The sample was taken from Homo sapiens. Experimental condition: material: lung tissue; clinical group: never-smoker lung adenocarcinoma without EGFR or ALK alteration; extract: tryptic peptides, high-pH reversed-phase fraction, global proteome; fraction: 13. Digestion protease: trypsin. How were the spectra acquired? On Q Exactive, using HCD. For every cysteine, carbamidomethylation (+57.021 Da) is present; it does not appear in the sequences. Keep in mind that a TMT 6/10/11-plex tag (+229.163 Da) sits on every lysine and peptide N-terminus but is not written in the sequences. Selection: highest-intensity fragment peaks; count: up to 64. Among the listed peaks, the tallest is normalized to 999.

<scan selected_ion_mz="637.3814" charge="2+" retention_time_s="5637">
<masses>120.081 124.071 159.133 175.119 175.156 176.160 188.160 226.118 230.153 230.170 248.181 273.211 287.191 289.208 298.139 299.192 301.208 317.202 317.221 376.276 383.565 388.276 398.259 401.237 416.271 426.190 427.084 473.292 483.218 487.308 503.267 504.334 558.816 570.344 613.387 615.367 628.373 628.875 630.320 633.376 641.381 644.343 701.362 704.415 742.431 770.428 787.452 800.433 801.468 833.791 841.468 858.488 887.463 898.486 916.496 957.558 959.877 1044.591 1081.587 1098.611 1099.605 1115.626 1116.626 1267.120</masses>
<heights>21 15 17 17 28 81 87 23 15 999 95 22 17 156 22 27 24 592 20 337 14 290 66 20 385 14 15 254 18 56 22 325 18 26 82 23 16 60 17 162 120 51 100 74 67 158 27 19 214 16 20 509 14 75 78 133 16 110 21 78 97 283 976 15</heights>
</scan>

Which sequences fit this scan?
SVGPAEQK, confident

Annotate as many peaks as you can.
226.118 = internal-GPA, 230.170 = whole tag, 289.208 = a(1), 298.139 = internal-PAE, 317.202 = b(1), 376.276 = y(1), 388.276 = a(2), 398.259 = b(2)-18, 401.237 = y(5)^2+, 416.271 = b(2), 473.292 = b(3), 487.308 = y(2)-17, 504.334 = y(2), 570.344 = b(4), 613.387 = a(5), 615.367 = y(3)-18, 628.373 = precursor-18^2+, 633.376 = y(3), 641.381 = b(5), 704.415 = y(4), 742.431 = a(6), 770.428 = b(6), 801.468 = y(5), 841.468 = y(6)-17, 858.488 = y(6), 898.486 = b(7), 957.558 = y(7)